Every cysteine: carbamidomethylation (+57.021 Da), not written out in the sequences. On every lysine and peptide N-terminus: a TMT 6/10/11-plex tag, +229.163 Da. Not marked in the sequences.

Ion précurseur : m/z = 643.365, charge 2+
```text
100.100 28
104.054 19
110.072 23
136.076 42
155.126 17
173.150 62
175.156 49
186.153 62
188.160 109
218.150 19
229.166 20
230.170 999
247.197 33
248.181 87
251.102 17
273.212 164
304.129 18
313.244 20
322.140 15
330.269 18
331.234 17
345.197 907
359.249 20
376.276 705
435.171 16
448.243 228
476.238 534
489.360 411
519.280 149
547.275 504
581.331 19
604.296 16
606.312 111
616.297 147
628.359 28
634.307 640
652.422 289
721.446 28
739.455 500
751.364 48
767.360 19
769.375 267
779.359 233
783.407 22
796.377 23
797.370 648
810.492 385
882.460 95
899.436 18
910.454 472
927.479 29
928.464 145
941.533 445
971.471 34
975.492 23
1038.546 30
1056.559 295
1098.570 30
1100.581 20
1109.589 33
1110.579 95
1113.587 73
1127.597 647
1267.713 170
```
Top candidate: DMASYLK (prob. 99%)
Molecular formula: C52[13C]8H98N10[15N]2O16S | Calculated monoisotopic mass: 1284.7154 Da | Cleavages seen: 6 of 6 | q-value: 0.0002 | Protein match: Bifunctional protein FolD (folD, Q99V34) | Neutral mass: 1284.715 Da | Order not fixed by the main ion series: none
Assignments: 230.170 is tag ion | 345.197 is b1 | 376.276 is y1 | 797.370 is b5 | 634.307 is b4 | 476.238 is b2 | 547.275 is b3 | 739.455 is y4 | 910.454 is b6 | 941.533 is y6 | 489.360 is y2 | 810.492 is y5 | 652.422 is y3 | 769.375 is a5 | 779.359 is b5-H2O | 448.243 is a2 | 519.280 is a3 | 616.297 is b4-H2O | 606.312 is a4 | 882.460 is a6 | 136.076 is Y immonium | 721.446 is y4-H2O | 359.249 is y1-NH3 | 104.054 is M immonium | 304.129 is internal ASY-H2O | 251.102 is internal SY | 322.140 is internal ASY

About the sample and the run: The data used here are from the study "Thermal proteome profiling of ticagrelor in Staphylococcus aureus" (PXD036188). The sample was sourced from Staphylococcus aureus. Recorded for this sample: tmt mix: ticagrelor doses and temperatures (2D thermal proteome profiling). Digestion protease: trypsin. What were the spectra measured on? Q Exactive.